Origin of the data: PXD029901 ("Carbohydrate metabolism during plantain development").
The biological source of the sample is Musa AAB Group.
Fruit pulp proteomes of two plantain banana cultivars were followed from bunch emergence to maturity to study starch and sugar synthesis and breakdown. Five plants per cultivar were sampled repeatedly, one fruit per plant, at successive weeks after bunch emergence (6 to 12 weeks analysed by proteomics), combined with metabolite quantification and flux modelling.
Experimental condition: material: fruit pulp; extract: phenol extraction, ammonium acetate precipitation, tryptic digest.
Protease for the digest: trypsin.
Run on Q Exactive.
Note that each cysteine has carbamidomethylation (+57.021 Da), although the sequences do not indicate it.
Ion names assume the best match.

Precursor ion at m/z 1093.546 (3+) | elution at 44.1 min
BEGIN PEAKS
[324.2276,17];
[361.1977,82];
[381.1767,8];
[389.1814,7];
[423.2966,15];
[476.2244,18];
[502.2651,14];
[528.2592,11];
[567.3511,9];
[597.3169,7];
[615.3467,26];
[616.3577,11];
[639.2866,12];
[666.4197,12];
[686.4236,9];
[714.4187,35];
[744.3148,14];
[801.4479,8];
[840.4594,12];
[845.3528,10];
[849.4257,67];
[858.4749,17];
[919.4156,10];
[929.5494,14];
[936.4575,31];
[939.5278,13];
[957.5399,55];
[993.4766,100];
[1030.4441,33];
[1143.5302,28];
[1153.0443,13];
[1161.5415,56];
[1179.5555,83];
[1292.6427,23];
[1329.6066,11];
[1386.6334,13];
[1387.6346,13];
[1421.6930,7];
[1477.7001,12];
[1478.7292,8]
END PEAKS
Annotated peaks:
y(2) +WR: 361.1977
y(3) +D: 476.2244
y(4) +Y: 639.2866
y(6) +PL: 849.4257
y(7) +S: 936.4575
y(8) +G: 993.4766
y(9) +W: 1179.5555
y(10) +L: 1292.6427
y(20)(2+): 1161.5415
b(4): 389.1814
b(5) +I: 502.2651
b(6) +L: 615.3467
b(7) +V: 714.4187
b(8) +S: 801.4479
b(9) +G: 858.4749
b(10) +V: 957.5399
b(9)-18: 840.4594
b(10)-18: 939.5278
a(7): 686.4236
a(10): 929.5494
int(PIL): 324.2276
int(PPDA): 381.1767
int(PILV): 423.2966
int(PILVSG): 567.3511
Candidates, best first:
#1 SGFPILVSGVPPDAFSETGQLWGSPLYDWR (almost certain)
Monoisotopic mass: 3277.6084 Da; Share of listed intensity explained: 77%; Backbone bonds with an ion: 15 of 29; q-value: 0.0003; Neutral mass: 3277.616 Da; Order not fixed by the main ion series: S1-P4, P11-Q20, P25-L26, W29-R30